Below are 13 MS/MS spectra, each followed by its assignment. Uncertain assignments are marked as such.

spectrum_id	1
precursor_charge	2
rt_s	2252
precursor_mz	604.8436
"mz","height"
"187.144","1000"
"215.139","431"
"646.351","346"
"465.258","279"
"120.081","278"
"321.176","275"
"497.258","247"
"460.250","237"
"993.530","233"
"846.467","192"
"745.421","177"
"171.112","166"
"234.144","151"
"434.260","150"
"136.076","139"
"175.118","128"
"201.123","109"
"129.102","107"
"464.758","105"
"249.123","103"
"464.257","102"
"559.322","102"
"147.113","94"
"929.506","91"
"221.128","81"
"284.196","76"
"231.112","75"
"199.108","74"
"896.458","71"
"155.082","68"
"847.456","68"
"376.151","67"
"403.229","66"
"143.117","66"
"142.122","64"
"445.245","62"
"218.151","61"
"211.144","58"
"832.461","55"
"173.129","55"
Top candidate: TLFTVSVGGQAK as its M+1 isotope, probability 99%
Fragment assignments:
| m/z | ion |
|---|---|
| 147.113 | y1 |
| 218.151 | y2 |
| 403.229 | y4 |
| 460.250 | y5 |
| 559.322 | y6 |
| 646.351 | y7 |
| 745.421 | y8 |
| 846.467 | y9 |
| 993.530 | y10 |
| 215.139 | b2 |
| 129.102 | y1-H2O |
| 201.123 | y2-NH3 |
| 445.245 | b4-H2O |
| 187.144 | a2 |
| 221.128 | FT-CO internal |
| 231.112 | FT-H2O internal |
| 249.123 | FT internal |
| 120.081 | imm(F) |

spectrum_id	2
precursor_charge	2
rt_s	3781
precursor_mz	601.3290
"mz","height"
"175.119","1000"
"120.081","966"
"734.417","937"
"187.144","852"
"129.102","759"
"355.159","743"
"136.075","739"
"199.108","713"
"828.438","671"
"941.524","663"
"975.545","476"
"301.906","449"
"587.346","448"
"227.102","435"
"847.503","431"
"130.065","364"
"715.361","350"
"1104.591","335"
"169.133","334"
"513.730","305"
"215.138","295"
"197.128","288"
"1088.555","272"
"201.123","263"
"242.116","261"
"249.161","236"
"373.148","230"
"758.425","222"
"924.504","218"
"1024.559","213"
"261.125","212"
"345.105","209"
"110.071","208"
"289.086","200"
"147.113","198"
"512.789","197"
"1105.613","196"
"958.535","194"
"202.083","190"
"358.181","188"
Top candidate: PEQLFAILDR, probability 90%
Fragment assignments:
| m/z | ion |
|---|---|
| 175.119 | y1 |
| 587.346 | y5 |
| 734.417 | y6 |
| 847.503 | y7 |
| 975.545 | y8 |
| 1104.591 | y9 |
| 227.102 | b2 |
| 355.159 | b3 |
| 958.535 | y8-NH3 |
| 199.108 | a2 |
| 120.081 | imm(F) |

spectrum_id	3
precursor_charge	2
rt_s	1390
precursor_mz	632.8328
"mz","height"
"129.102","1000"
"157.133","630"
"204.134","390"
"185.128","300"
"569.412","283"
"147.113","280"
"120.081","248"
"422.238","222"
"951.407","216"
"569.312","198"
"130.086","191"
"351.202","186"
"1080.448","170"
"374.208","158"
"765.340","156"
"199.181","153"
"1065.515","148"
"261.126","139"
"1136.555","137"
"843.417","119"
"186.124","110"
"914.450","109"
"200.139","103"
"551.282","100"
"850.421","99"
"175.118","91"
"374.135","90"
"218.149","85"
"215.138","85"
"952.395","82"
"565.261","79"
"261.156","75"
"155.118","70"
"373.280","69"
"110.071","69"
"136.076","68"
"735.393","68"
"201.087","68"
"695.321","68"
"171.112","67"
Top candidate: KASQN[Deamidated]ALEAFGK, probability 95%
Fragment assignments:
| m/z | ion |
|---|---|
| 147.113 | y1 |
| 204.134 | y2 |
| 351.202 | y3 |
| 422.238 | y4 |
| 551.282 | y5 |
| 850.421 | y8 |
| 1065.515 | y10 |
| 1136.555 | y11 |
| 200.139 | b2 |
| 843.417 | b8 |
| 914.450 | b9 |
| 129.102 | y1-H2O |
| 130.086 | y1-NH3 |
| 186.124 | y2-H2O |
| 120.081 | imm(F) |

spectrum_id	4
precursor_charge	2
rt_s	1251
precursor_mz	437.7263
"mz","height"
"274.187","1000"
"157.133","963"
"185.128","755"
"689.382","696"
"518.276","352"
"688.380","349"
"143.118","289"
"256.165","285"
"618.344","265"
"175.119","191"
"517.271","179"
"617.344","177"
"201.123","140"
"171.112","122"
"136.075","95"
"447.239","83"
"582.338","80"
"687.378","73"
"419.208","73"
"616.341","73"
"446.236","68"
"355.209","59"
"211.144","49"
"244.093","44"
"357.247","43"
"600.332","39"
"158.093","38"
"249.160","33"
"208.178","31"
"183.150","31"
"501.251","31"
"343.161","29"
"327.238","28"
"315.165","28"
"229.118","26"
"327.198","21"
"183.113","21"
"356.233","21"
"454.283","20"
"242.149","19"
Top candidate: DIQVPM[Oxidation]R, probability 35%; else anything else, probability 65%
Fragment assignments:
| m/z | ion |
|---|---|
| 175.119 | y1 |
| 419.208 | y3 |
| 518.276 | y4 |
| 229.118 | b2 |
| 158.093 | y1-NH3 |
| 355.209 | y3-CH4SO |
| 501.251 | y4-NH3 |
| 582.338 | y5-CH4SO |
| 201.123 | a2 |

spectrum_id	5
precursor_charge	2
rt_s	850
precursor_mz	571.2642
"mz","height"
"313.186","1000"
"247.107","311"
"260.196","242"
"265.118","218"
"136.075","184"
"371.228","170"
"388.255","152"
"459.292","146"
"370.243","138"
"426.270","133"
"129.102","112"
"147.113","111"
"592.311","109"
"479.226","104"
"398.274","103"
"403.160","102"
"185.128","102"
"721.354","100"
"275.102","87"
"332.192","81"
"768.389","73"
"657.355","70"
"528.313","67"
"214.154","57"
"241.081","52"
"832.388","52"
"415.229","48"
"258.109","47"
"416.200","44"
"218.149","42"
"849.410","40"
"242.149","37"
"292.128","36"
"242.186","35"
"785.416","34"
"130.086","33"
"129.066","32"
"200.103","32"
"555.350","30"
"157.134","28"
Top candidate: EYQELM[Oxidation]NAK, probability 99%
Fragment assignments:
| m/z | ion |
|---|---|
| 147.113 | y1 |
| 218.149 | y2 |
| 332.192 | y3 |
| 479.226 | y4 |
| 592.311 | y5 |
| 721.354 | y6 |
| 849.410 | y7 |
| 129.102 | y1-H2O |
| 130.086 | y1-NH3 |
| 415.229 | y4-CH4SO |
| 528.313 | y5-CH4SO |
| 657.355 | y6-CH4SO |
| 785.416 | y7-CH4SO |
| 832.388 | y7-NH3 |
| 416.200 | y7-H2O++ |
| 275.102 | b2-H2O |
| 403.160 | b3-H2O |
| 265.118 | a2 |
| 136.075 | imm(Y) |

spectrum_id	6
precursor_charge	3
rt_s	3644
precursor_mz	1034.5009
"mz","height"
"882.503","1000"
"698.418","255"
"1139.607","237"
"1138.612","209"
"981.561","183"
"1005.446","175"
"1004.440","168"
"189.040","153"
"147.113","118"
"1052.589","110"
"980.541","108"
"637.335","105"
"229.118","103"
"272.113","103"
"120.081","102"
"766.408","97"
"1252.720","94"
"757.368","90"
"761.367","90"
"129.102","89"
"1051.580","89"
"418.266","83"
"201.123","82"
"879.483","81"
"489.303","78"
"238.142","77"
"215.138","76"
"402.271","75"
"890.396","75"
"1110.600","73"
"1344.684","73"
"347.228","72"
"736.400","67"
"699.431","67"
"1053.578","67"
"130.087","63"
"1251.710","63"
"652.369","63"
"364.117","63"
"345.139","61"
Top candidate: LTFDHFGADPSGTSASDAAISATLNYAASLK as its M+2 isotope, probability 90%
Fragment assignments:
| m/z | ion |
|---|---|
| 147.113 | y1 |
| 347.228 | y3 |
| 418.266 | y4 |
| 489.303 | y5 |
| 652.369 | y6 |
| 766.408 | y7 |
| 879.483 | y8 |
| 980.541 | y9 |
| 1051.580 | y10 |
| 1138.612 | y11 |
| 215.138 | b2 |
| 761.367 | b6 |
| 1004.440 | b9 |
| 129.102 | y1-H2O |
| 130.087 | y1-NH3 |
| 201.123 | y4-NH3++ |
| 345.139 | ASDA internal |
| 120.081 | imm(F) |
| 1005.446 | b9 iso1 |
| 1052.589 | y10 iso1 |
| 1139.607 | y11 iso1 |

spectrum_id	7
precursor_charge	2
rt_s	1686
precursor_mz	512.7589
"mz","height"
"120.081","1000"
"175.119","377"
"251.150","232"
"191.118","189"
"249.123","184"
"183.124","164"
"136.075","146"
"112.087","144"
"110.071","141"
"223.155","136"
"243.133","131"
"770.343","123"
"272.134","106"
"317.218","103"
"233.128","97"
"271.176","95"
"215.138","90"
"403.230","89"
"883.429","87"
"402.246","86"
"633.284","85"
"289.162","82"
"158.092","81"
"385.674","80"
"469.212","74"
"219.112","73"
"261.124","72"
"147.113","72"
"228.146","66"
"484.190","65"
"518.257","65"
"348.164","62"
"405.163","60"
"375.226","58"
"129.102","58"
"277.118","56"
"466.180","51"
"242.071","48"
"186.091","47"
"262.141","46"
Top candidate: unknown

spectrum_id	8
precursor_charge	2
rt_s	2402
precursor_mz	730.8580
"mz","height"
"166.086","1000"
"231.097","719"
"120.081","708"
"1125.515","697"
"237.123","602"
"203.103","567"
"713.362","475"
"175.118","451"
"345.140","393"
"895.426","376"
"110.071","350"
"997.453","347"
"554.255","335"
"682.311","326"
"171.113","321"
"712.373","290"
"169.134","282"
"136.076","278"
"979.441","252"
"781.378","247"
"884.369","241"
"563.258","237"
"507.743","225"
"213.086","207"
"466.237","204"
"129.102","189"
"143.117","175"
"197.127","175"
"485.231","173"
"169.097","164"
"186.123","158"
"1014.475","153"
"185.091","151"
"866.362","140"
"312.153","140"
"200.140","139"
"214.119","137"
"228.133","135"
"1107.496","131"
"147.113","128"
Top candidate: TENVSEHSLQVAF, probability 99%
Fragment assignments:
| m/z | ion |
|---|---|
| 166.086 | y1 |
| 237.123 | y2 |
| 231.097 | b2 |
| 345.140 | b3 |
| 884.369 | b8 |
| 997.453 | b9 |
| 1125.515 | b10 |
| 563.258 | b10++ |
| 213.086 | b2-H2O |
| 866.362 | b8-H2O |
| 979.441 | b9-H2O |
| 1107.496 | b10-H2O |
| 554.255 | b10-H2O++ |
| 203.103 | a2 |
| 143.117 | VA-CO internal |
| 171.113 | VA internal |
| 186.123 | NV-CO internal |
| 200.140 | QV-CO internal |
| 214.119 | NV internal |
| 228.133 | QV internal |
| 466.237 | HSLQ internal |
| 110.071 | imm(H) |
| 120.081 | imm(F) |

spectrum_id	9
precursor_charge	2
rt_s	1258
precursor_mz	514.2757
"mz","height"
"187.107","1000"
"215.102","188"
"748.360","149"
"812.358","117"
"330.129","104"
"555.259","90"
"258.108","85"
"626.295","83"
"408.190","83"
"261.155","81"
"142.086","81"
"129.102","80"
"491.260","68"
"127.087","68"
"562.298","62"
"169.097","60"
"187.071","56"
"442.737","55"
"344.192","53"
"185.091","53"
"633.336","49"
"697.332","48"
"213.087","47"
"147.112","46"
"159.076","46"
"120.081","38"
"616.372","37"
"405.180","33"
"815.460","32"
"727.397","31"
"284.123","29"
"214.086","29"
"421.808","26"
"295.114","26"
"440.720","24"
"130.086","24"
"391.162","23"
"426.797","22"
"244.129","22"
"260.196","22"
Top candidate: N[Deamidated]PAQGAEVLK, probability 85%; else anything else, probability 15%
Fragment assignments:
| m/z | ion |
|---|---|
| 147.112 | y1 |
| 260.196 | y2 |
| 815.460 | y8 |
| 213.087 | b2 |
| 284.123 | b3 |
| 129.102 | y1-H2O |
| 130.086 | y1-NH3 |
| 727.397 | y7-NH3 |
| 185.091 | a2 |

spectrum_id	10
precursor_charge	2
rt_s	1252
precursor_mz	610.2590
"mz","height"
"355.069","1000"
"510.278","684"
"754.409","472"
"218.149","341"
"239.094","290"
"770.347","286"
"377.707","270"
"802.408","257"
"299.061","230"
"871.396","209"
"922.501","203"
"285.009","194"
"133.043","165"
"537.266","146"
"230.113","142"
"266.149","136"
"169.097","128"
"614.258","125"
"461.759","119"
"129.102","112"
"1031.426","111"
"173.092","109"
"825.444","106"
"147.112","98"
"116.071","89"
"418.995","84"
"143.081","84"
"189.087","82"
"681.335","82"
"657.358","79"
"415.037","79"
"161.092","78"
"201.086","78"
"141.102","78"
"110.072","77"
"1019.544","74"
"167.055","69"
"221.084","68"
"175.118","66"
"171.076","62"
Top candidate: STC[Carbamidomethyl]TGVEM[Dioxidation]FR, probability 40%; else anything else, probability 60%
Fragment assignments:
| m/z | ion |
|---|---|
| 175.118 | y1 |
| 614.258 | y4 |
| 770.347 | y6 |
| 871.396 | y7 |
| 1031.426 | y8 |
| 189.087 | b2 |
| 171.076 | b2-H2O |
| 161.092 | a2 |
| 133.043 | imm(C(cam)) |

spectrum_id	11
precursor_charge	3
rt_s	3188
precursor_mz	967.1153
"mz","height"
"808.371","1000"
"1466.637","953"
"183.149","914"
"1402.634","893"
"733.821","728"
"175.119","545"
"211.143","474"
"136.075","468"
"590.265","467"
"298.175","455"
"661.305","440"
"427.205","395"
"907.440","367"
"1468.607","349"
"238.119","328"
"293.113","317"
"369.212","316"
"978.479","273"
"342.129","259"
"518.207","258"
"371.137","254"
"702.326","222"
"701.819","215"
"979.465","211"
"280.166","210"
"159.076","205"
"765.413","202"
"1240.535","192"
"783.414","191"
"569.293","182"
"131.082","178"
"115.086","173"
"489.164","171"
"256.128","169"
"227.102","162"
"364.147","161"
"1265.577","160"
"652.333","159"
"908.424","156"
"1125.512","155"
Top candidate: GTPLSAAETLYEAQPEDM[Oxidation]AVFAYHDR as its M+1 isotope, probability 99%
Fragment assignments:
| m/z | ion |
|---|---|
| 175.119 | y1 |
| 427.205 | y3 |
| 590.265 | y4 |
| 661.305 | y5 |
| 808.371 | y6 |
| 907.440 | y7 |
| 978.479 | y8 |
| 1125.512 | y9 |
| 1240.535 | y10 |
| 1466.637 | y12 |
| 733.821 | y12++ |
| 159.076 | b2 |
| 256.128 | b3 |
| 369.212 | b4 |
| 1402.634 | y12-CH4SO |
| 701.819 | y12-CH4SO++ |
| 238.119 | b3-H2O |
| 131.082 | a2 |
| 183.149 | PL-CO internal |
| 211.143 | PL internal |
| 227.102 | PE internal |
| 280.166 | PLS-H2O internal |
| 293.113 | YE internal |
| 298.175 | PLS internal |
| 342.129 | PED internal |
| 364.147 | YEA internal |
| 489.164 | PEDM[Oxidation] internal |
| 569.293 | PLSAAE internal |
| 136.075 | imm(Y) |
| 702.326 | y12-CH4SO++ iso1 |

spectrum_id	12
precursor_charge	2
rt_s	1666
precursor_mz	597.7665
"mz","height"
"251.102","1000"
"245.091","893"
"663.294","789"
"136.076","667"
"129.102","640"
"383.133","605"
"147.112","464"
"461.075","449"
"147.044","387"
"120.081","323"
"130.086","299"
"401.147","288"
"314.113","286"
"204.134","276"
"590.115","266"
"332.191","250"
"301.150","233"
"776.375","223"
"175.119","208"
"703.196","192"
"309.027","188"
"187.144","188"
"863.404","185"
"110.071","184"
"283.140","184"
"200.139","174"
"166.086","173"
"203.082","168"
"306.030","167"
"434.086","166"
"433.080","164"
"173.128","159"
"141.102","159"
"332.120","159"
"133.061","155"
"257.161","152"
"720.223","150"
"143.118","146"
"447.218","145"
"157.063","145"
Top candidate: FN[Ammonia-loss]SSLSEDGQK, probability 75%; else anything else, probability 25%
Fragment assignments:
| m/z | ion |
|---|---|
| 147.112 | y1 |
| 332.191 | y3 |
| 447.218 | y4 |
| 663.294 | y6 |
| 776.375 | y7 |
| 863.404 | y8 |
| 245.091 | b2 |
| 332.120 | b3 |
| 129.102 | y1-H2O |
| 130.086 | y1-NH3 |
| 257.161 | y2-H2O |
| 314.113 | b3-H2O |
| 401.147 | b4-H2O |
| 120.081 | imm(F) |

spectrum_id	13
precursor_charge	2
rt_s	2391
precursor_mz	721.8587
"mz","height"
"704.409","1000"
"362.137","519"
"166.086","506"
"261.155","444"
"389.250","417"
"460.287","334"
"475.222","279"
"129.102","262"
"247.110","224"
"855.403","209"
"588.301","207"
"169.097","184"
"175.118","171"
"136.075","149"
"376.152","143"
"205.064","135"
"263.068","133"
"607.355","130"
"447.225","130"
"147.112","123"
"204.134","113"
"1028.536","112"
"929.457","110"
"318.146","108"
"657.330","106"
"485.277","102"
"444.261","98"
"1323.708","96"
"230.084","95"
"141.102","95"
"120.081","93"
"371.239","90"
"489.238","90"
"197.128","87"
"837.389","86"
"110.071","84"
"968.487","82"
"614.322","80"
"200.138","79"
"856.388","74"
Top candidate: VM[Oxidation]DLIC[Trioxidation]PFAKGGK, probability 90%
Fragment assignments:
| m/z | ion |
|---|---|
| 147.112 | y1 |
| 204.134 | y2 |
| 261.155 | y3 |
| 389.250 | y4 |
| 460.287 | y5 |
| 607.355 | y6 |
| 704.409 | y7 |
| 855.403 | y8 |
| 968.487 | y9 |
| 247.110 | b2 |
| 362.137 | b3 |
| 475.222 | b4 |
| 588.301 | b5 |
| 129.102 | y1-H2O |
| 371.239 | y4-H2O |
| 447.225 | a4 |
| 200.138 | AK internal |
| 263.068 | M[Oxidation]D internal |
| 376.152 | M[Oxidation]DL internal |
| 444.261 | PFAK internal |
| 489.238 | M[Oxidation]DLI internal |
| 120.081 | imm(F) |

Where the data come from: Enzyme used for proteolysis: trypsin. Spectra were acquired by HCD fragmentation; the instrument was Q Exactive.